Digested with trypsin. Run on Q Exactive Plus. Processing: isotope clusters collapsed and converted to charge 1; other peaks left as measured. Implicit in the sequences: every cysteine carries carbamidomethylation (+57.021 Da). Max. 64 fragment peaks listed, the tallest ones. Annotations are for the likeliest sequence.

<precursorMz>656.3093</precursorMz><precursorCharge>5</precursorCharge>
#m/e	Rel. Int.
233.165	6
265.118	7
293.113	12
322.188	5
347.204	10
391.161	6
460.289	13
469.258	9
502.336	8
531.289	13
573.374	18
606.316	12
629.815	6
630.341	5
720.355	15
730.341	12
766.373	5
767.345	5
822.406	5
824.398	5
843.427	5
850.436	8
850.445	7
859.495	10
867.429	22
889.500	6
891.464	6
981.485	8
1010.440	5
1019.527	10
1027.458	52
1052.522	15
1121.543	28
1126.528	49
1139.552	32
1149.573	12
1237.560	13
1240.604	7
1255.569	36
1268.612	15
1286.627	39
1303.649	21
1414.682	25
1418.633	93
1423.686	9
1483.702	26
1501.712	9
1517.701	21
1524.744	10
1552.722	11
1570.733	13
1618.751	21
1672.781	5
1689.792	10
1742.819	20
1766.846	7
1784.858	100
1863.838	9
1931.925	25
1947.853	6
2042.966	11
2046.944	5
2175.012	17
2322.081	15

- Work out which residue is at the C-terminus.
  R, that is, arginine.

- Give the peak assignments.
  y2+ at 322.188, y3+ at 469.258, y4+ at 606.316, y5+ at 720.355, y6+ at 867.429, y7+ at 1027.458, y8+ at 1126.528, y9+ at 1255.569, y10+ at 1418.633, y11+ at 1517.701, y12+ at 1618.751, y13+ at 1689.792, y15+ at 1863.838, b8+ at 850.445, b9+ at 981.485, b10+ at 1052.522, b11+ at 1139.552, b12+ at 1286.627, b13+ at 1414.682, b14+ at 1501.712, y7-NH3+ at 1010.440, y9-H2O+ at 1237.560, b11-H2O+ at 1121.543, b12-H2O+ at 1268.612, b14-H2O+ at 1483.702, b15-H2O+ at 1570.733, b17-H2O+ at 1742.819, int. YE-CO at 265.118, int. YE at 293.113

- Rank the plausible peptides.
  KDLELGGHMASFQSSATVYEVCFNHFFR
How sure: 99%

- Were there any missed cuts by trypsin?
  1 missed: after K1.